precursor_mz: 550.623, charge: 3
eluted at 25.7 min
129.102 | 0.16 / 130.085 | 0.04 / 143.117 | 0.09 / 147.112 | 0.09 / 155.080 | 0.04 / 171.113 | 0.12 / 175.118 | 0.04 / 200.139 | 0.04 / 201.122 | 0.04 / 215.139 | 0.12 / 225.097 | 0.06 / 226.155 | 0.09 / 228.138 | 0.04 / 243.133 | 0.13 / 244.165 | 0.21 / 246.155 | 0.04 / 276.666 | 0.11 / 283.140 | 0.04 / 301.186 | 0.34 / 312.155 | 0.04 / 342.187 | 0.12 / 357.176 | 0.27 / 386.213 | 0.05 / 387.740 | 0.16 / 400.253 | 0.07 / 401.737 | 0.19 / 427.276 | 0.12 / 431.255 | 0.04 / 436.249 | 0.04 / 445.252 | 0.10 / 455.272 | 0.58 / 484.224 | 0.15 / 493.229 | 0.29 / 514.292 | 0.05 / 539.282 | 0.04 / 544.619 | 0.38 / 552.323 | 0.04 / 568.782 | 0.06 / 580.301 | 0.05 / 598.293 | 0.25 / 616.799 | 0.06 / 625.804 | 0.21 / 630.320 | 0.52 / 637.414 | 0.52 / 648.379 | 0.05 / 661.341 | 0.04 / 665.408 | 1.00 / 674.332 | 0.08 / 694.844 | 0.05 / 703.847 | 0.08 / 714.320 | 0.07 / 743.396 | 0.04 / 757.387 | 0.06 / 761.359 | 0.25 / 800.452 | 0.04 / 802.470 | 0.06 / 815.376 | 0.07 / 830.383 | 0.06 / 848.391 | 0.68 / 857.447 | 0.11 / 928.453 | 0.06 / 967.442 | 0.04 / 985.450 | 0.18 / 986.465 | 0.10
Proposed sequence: RGQLPLHSSC[Carbamidomethyl]NVGPK
Probability correct: 99%
Molecular formula: C69H116N24O21S | Theoretical neutral mass: 1648.8468 Da | Share of listed intensity explained: 74% | Backbone bonds with an ion: 12 of 14 | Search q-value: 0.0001 | Protein match: phosphoenolpyruvate carboxykinase (ATP) (TGGT1_289650, A0A125YIU7) | Residues: 357-371 | Organism: Toxoplasma gondii | Observed mass: 1648.847 Da
Assignments:
129.102 | 0.16 <y1-H2O+> / 130.085 | 0.04 <y1-NH3+> / 143.117 | 0.09 <unassigned> / 147.112 | 0.09 <y1+> / 155.080 | 0.04 <int(GP)> / 171.113 | 0.12 <unassigned> / 175.118 | 0.04 <unassigned> / 200.139 | 0.04 <unassigned> / 201.122 | 0.04 <unassigned> / 215.139 | 0.12 <unassigned> / 225.097 | 0.06 <int(HS)> / 226.155 | 0.09 <y2-H2O+> / 228.138 | 0.04 <b4++> / 243.133 | 0.13 <unassigned> / 244.165 | 0.21 <y2+> / 246.155 | 0.04 <unassigned> / 276.666 | 0.11 <b5++> / 283.140 | 0.04 <unassigned> / 301.186 | 0.34 <y3+> / 312.155 | 0.04 <unassigned> / 342.187 | 0.12 <b3+> / 357.176 | 0.27 <unassigned> / 386.213 | 0.05 <unassigned> / 387.740 | 0.16 <unassigned> / 400.253 | 0.07 <y4+> / 401.737 | 0.19 <b7++> / 427.276 | 0.12 <a4+> / 431.255 | 0.04 <unassigned> / 436.249 | 0.04 <b8-H2O++> / 445.252 | 0.10 <b8++> / 455.272 | 0.58 <b4+> / 484.224 | 0.15 <y9-H2O++> / 493.229 | 0.29 <y9++> / 514.292 | 0.05 <y5+> / 539.282 | 0.04 <unassigned> / 544.619 | 0.38 <prec-H2O+++> / 552.323 | 0.04 <b5+> / 568.782 | 0.06 <b10++> / 580.301 | 0.05 <unassigned> / 598.293 | 0.25 <y11++> / 616.799 | 0.06 <b11-H2O++> / 625.804 | 0.21 <b11++> / 630.320 | 0.52 <unassigned> / 637.414 | 0.52 <a6+> / 648.379 | 0.05 <b6-NH3+> / 661.341 | 0.04 <unassigned> / 665.408 | 1.00 <b6+> / 674.332 | 0.08 <y6+> / 694.844 | 0.05 <b13-H2O++> / 703.847 | 0.08 <b13++> / 714.320 | 0.07 <unassigned> / 743.396 | 0.04 <unassigned> / 757.387 | 0.06 <unassigned> / 761.359 | 0.25 <y7+> / 800.452 | 0.04 <unassigned> / 802.470 | 0.06 <b7+> / 815.376 | 0.07 <unassigned> / 830.383 | 0.06 <y8-H2O+> / 848.391 | 0.68 <y8+> / 857.447 | 0.11 <unassigned> / 928.453 | 0.06 <unassigned> / 967.442 | 0.04 <y9-H2O+> / 985.450 | 0.18 <y9+> / 986.465 | 0.10 <unassigned>

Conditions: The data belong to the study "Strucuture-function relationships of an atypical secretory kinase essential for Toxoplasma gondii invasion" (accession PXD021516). organism=Toxoplasma gondii GT1. Toxoplasma gondii tachyzoites with the rhoptry kinase RON13 knocked down were compared with parental parasites. RON4 was immunoprecipitated and analysed by mass spectrometry to study the RON complex. The study aims to show how RON13 affects phosphorylation and invasion. enzyme=trypsin. Instrument = Q Exactive Plus.